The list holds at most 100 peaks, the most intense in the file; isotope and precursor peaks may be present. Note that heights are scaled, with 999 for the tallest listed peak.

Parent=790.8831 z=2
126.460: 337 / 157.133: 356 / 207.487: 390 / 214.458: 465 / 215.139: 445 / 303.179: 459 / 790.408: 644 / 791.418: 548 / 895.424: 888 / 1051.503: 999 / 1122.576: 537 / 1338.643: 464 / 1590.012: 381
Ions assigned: 303.179 = y2 +QR, 895.424 = y7, 1051.503 = y9 +GV, 1122.576 = y10 +A, 1338.643 = y12 +SE, 215.139 = a2
Hits:
1. LESEAGVTYNDVQR: probable, 90%
Mods: none | Mass error: +2.4 ppm | Backbone bonds with an ion: 5 of 13 | From protein: Phospholipase (ASPBRDRAFT_29331, A0A1L9ULB3) | Position in protein: 515-528 | Protein's organism: Aspergillus brasiliensis | Measured neutral mass: 1579.752 Da | Order not shown by the fragments: L1-E2, S3-E4, G6-V7, T8-V12, Q13-R14

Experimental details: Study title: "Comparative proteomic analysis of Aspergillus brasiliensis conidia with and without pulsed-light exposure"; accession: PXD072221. The sample comes from Aspergillus brasiliensis CBS 101740. Conditions of this sample: strain: CBS 101740; material: conidia; treatment: pulsed light; dose: 1.24 J/cm2. Protease used: trypsin. For these measurements the instrument was Q Exactive HF.